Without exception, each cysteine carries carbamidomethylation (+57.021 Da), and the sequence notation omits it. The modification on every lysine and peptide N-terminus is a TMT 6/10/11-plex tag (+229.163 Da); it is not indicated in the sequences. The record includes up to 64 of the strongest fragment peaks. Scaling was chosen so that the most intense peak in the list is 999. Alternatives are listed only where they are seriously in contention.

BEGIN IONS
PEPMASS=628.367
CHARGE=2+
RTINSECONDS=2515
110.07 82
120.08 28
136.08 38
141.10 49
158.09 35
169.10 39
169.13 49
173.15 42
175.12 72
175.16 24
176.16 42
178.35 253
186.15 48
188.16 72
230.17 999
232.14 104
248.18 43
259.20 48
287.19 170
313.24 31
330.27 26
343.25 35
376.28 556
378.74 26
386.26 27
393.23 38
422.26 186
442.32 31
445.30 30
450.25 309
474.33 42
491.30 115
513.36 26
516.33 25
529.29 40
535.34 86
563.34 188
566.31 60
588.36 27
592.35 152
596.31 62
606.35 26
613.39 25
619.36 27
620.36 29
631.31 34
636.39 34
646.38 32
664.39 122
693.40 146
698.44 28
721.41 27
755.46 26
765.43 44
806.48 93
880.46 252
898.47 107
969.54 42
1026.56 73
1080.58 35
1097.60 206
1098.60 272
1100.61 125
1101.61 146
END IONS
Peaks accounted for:
376.28 y1
491.30 y2
592.35 y3
693.40 y4
806.48 y5
969.54 y6
287.19 b1
450.25 b2
563.34 b3
664.39 b4
765.43 b5
880.46 b6
646.38 b4-H2O
259.20 a1
422.26 a2
535.34 a3
636.39 a4
619.36 parent-H2O²⁺
136.08 imm. Y
230.17 intact tag
Best hit: GYLTTDK, near certain
Chemical formula: C51[13C]8H96N10[15N]2O17
Theoretical neutral mass: 1254.7225 Da
Backbone bonds with an ion: 6 of 6
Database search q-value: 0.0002
Neutral mass: 1254.719 Da

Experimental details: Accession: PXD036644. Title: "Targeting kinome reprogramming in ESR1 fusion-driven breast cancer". The study covers Homo sapiens and Mus musculus. Recorded for this sample: material: patient-derived xenograft tumor; clinical group: ER-positive breast cancer; fraction: 05. enzyme=trypsin. MS/MS on LTQ Orbitrap, fragmentation by HCD.